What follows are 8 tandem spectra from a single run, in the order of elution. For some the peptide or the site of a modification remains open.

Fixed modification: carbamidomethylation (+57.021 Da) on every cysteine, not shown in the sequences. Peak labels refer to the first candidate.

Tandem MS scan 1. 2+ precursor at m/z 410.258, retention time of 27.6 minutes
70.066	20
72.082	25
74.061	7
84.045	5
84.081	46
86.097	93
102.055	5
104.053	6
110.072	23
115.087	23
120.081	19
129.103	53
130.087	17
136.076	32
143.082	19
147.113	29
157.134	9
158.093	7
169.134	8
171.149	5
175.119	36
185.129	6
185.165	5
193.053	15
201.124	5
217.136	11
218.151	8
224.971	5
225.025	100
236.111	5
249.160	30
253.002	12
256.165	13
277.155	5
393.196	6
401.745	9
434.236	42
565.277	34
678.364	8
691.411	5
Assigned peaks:
- y1, 147.11
- y2, 218.15
- y7, 691.41
- y1-H2O, 129.10
- y1-NH3, 130.09
- y2-NH3, 201.12
- parent-NH3²⁺, 401.75
- immonium V, 72.08
- immonium K-NH3, 84.08
- immonium L/I, 86.10
- immonium F, 120.08
Match: KGFVGLAK
Conf.: highly likely

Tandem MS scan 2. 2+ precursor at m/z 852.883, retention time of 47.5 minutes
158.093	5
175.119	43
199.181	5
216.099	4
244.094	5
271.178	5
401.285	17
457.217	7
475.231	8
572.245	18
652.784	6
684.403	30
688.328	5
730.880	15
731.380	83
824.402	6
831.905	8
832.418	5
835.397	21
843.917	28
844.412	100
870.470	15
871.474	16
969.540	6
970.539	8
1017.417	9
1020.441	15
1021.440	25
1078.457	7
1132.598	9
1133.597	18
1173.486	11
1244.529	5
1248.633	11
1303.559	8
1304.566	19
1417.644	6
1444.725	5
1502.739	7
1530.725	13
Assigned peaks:
- y1, 175.12
- y10, 1173.49
- y11, 1244.53
- y1-NH3, 158.09
- a2, 199.18
Match: LLSM(ox)AGVEDCYTSSR
Conf.: about even
Probably co-isolated: NEGRDYVGEGPEILR (2+), giving b2 244.09, y3 401.29, b4 457.22, b5 572.25, y6 684.40, y8 870.47, y9 969.54, b9 1020.44, y10 1132.60, b12 1303.56

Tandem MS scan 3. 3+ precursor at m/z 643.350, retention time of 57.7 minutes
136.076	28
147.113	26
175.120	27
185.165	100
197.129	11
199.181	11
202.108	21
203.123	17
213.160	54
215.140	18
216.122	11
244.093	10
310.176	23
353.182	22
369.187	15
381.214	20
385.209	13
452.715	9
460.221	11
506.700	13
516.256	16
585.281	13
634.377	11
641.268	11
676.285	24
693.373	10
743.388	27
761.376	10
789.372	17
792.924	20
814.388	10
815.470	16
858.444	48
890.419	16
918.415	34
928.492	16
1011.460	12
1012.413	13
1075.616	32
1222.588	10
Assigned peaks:
- y1, 147.11
- y2, 310.18
- y3, 381.21
- y10, 1075.62
- y14²⁺, 743.39
- y15²⁺, 792.92
- y16²⁺, 858.44
- b2, 213.16
- a2, 185.17
- internal IT-H2O, 197.13
- internal IT, 215.14
- immonium Y, 136.08
Match: VIMVTGDHPITAQAIAYK
Conf.: highly likely

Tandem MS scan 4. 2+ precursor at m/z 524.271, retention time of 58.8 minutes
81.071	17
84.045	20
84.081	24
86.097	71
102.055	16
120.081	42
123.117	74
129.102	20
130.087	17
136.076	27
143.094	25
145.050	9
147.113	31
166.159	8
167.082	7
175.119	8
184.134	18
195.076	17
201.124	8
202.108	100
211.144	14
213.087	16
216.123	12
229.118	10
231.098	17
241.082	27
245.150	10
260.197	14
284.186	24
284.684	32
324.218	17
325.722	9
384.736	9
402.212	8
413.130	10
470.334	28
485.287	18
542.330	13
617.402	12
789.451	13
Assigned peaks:
- y1, 147.11
- y2, 260.20
- y4, 470.33
- y5, 617.40
- y7, 789.45
- y1-H2O, 129.10
- y1-NH3, 130.09
- b2-H2O, 241.08
- b4-H2O, 413.13
- a1, 102.06
- a2, 231.10
- immonium E-H2O, 84.05
- immonium K-NH3, 84.08
- immonium L/I, 86.10
- immonium F, 120.08
Match: EEGDFPLIK
Conf.: almost certain

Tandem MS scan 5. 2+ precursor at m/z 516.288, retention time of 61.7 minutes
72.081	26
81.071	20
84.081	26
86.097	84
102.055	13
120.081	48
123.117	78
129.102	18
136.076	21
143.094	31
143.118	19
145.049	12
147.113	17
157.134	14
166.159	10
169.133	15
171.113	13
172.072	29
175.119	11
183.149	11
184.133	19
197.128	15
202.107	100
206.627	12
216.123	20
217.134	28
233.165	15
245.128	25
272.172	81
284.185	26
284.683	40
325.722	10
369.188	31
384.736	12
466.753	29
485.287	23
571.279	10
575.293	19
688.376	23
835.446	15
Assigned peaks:
- y1, 147.11
- y5, 575.29
- y6, 688.38
- y7, 835.45
- y8²⁺, 466.75
- b2, 197.13
- y1-H2O, 129.10
- a2, 169.13
- immonium V, 72.08
- immonium K-NH3, 84.08
- immonium L/I, 86.10
- immonium F, 120.08
Match: VPFIAGNWK
Conf.: almost certain

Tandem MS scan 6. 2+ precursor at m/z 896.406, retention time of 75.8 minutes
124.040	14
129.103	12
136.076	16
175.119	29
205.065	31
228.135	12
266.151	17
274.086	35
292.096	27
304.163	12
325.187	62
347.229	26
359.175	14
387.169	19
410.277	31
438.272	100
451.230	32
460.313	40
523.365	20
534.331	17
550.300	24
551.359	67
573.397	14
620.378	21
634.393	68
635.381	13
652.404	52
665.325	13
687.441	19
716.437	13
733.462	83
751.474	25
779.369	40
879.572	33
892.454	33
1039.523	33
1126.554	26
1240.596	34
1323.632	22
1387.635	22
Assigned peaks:
- y1, 175.12
- y2, 304.16
- y3, 451.23
- y4, 550.30
- y5, 665.33
- y6, 779.37
- y7, 892.45
- y8, 1039.52
- y9, 1126.55
- y10, 1240.60
- y11, 1387.64
- b2, 205.07
- b3, 292.10
- y11-CH4SO, 1323.63
- b3-H2O, 274.09
- b4-H2O, 387.17
Match: GM(ox)SIM(ox)NSFINDVFER
Conf.: almost certain

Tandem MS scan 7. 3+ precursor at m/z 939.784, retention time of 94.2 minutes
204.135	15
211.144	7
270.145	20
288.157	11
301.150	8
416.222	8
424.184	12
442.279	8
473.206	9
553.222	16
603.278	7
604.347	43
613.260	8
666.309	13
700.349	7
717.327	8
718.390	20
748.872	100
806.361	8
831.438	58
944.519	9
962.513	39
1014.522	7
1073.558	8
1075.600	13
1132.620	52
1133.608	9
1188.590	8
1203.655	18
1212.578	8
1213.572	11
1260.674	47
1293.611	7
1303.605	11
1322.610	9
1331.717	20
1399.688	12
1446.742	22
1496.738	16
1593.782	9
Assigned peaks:
- y2, 204.14
- y8, 831.44
- y8²⁺, 416.22
- y9, 944.52
- y10, 1073.56
- y11, 1188.59
- y13, 1399.69
- y13²⁺, 700.35
- y14, 1496.74
- y14²⁺, 748.87
- b6-H2O, 613.26
- b12-H2O, 1303.61
- internal PPND, 424.18
- internal PIDM(ox), 473.21
- internal PPNDE, 553.22
- internal PPNDEL, 666.31
- internal PIDM(ox)PF, 717.33
Match: GTPIDM(ox)PFLEGFPPNDELPSGTWVGK
Conf.: highly likely

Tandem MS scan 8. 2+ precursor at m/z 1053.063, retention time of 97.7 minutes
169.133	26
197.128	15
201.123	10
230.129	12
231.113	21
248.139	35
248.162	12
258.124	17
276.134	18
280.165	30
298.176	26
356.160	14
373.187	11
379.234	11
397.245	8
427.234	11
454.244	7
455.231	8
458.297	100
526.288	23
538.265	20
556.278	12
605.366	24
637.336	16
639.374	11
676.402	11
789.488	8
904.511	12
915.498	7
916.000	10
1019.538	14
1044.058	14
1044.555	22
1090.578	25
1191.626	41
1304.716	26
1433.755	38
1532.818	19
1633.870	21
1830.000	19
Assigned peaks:
- y2, 248.16
- y4, 458.30
- y5, 605.37
- y6, 676.40
- y7, 789.49
- y8, 904.51
- y9, 1019.54
- y10, 1090.58
- y11, 1191.63
- y12, 1304.72
- y13, 1433.76
- y14, 1532.82
- y15, 1633.87
- y17, 1830.00
- y17²⁺, 915.50
- b2, 276.13
- b3, 373.19
- b2-H2O, 258.12
- b3-NH3, 356.16
- b4-H2O, 454.24
- b4-NH3, 455.23
- b5-NH3, 556.28
- a2, 248.14
- parent-H2O²⁺, 1044.06
- parent-NH3²⁺, 1044.56
- internal PV-CO, 169.13
- internal PV, 197.13
- internal VT, 201.12
- internal PVT-H2O, 280.17
- internal PVT, 298.18
- internal PVTV, 397.25
- internal PVTVE, 526.29
- internal PVTVEL, 639.37
- y17²⁺ M+1, 916.00
Match: QFPVTVELTADDLAFPLTK
Conf.: almost certain

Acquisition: Derived from Ectocarpus siliculosus. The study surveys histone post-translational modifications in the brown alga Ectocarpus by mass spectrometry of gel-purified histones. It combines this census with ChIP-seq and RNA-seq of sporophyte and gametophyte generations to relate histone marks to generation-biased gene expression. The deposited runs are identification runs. Conditions of this sample: strain: Ec32; material: histones from isolated nuclei; extract: acid-extracted histones, SDS-PAGE gel band, protease digest. Proteins were proteolysed with trypsin. Precursors were fragmented using HCD; instrument: Q Exactive HF-X.